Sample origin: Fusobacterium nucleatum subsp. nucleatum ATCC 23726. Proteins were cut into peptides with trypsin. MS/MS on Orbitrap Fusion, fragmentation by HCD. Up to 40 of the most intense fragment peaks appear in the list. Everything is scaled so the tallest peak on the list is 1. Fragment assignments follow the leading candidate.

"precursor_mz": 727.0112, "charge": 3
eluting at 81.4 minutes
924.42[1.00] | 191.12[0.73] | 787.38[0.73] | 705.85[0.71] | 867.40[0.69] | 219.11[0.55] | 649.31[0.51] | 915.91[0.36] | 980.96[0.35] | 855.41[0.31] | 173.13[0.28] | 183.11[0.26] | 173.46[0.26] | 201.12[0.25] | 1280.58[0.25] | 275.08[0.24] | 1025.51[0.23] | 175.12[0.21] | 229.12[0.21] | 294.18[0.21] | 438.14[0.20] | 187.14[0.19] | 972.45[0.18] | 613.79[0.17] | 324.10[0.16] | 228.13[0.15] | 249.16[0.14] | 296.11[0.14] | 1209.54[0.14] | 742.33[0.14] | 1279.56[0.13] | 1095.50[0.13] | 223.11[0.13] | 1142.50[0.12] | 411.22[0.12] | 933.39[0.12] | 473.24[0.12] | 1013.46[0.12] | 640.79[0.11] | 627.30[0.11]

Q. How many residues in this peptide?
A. It contains 18 residues.

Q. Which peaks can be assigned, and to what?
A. 175.12 y1+ +R; 613.79 y10++; 649.31 y11++ +A; 705.85 y12++ +I; 787.38 y13++ +Y; 867.40 y14++ +C[+57.0215]; 924.42 y15++ +N; 980.96 y16++ +I; 219.11 b2+ +AF; 473.24 y3-H2O+; 1095.50 y9-NH3+; 1209.54 y10-NH3+; 1280.58 y11-NH3+; 640.79 y11-NH3++; 915.91 y15-NH3++; 972.45 y16-NH3++; 191.12 a2+; 228.13 int. IN; 275.08 int. NC[+57.0215]; 296.11 int. C[+57.0215]Y-CO; 324.10 int. C[+57.0215]Y; 438.14 int. NC[+57.0215]Y

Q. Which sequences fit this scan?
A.
#1 AFINC[+57.0215]YIANSGYTNVC[+57.0215]RR | very strong, 99%

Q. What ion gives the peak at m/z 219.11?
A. The signal at m/z 219.11 corresponds to b2+, namely the first 2 residues (AF), charge 1+.